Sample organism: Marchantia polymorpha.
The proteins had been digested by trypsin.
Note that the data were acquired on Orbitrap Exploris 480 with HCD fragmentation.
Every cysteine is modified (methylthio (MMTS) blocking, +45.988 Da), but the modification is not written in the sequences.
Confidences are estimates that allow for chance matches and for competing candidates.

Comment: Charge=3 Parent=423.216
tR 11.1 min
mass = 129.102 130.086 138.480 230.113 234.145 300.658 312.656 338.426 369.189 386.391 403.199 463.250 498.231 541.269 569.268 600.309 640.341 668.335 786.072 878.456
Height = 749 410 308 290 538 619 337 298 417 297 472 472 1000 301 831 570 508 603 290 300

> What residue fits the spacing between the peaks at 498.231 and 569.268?
The gap is 71.037, which matches alanine (A), residue mass 71.037.

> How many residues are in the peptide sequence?
11 residues long.

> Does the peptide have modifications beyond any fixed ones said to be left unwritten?
None.

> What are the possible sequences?
RPDEAVHTQSK (almost certain, 99%)

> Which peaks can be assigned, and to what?
234.145 -> y2, 463.250 -> y4, 600.309 -> y5, 300.658 -> y5^2+, 369.189 -> b3, 498.231 -> b4, 569.268 -> b5, 668.335 -> b6, 403.199 -> b7^2+, 129.102 -> y1-18, 130.086 -> y1-17, 541.269 -> a5, 640.341 -> a6, 230.113 -> int TQ

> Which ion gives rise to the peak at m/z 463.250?
What appears at m/z 463.250 is y4, namely the last 4 residues (TQSK), charge 1+.